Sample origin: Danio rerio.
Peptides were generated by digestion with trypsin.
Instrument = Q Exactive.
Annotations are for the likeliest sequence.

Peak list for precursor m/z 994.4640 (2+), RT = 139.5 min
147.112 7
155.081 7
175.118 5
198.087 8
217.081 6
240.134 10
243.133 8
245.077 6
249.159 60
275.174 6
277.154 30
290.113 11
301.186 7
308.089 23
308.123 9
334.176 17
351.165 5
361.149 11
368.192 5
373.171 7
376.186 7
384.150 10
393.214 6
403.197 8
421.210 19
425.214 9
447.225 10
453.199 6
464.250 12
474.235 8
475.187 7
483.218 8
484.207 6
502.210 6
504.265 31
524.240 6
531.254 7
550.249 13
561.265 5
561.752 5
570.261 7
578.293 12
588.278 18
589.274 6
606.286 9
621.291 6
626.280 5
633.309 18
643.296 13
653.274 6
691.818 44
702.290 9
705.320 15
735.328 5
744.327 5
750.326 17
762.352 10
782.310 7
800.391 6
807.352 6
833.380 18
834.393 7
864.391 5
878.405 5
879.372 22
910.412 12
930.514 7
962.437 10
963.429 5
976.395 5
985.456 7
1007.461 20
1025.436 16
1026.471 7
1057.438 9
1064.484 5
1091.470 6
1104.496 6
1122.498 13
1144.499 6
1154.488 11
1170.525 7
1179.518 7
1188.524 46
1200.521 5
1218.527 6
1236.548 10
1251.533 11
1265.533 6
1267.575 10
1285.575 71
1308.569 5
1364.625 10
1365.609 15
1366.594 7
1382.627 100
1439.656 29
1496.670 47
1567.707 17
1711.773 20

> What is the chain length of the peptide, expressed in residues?
Its length is 19 residues.

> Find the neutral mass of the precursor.
Neutral mass: 1986.913 Da; formula: (m/z − 1.00728) × 2.

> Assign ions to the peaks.
y4 504.265 | y5 +E 633.309 | y6 +E 762.352 | y7 +A 833.380 | y8 +E 962.437 | y9 +E 1091.470 | y10 +P 1188.524 | y11 +P 1285.575 | y11++ 643.296 | y12 +P 1382.627 | y12++ 691.818 | y13 +G 1439.656 | y14 +G 1496.670 | y15 +A 1567.707 | y17 +GS 1711.773 | b2 +LY 277.154 | b3 +G 334.176 | b4 +S 421.210 | b7 +AGG 606.286 | b9 +PP 800.391 | b17++ 864.391 | y2-H2O 243.133 | y10-H2O 1170.525 | y11-H2O 1267.575 | y12-H2O 1364.625 | y12-NH3 1365.609 | b4-H2O 403.197 | b5-H2O 474.235 | b6-H2O 531.254 | b7-H2O 588.278 | a2 249.159 | a4 393.214 | a7 578.293 | prec-H2O++ 985.456 | internal-GP 155.081 | internal-DE-CO 217.081 | internal-DE 245.077 | internal-YGS-H2O 290.113 | internal-YGS 308.123 | internal-EKD 373.171 | internal-PPEE 453.199 | internal-EEKD 502.210 | internal-PPPEE 550.249 | internal-PPPEEA 621.291 | internal-PPEEAE 653.274

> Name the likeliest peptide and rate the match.
LYGSAGGPPPEEAEEKDEL
Conf.: 99%
Other candidates: none in contention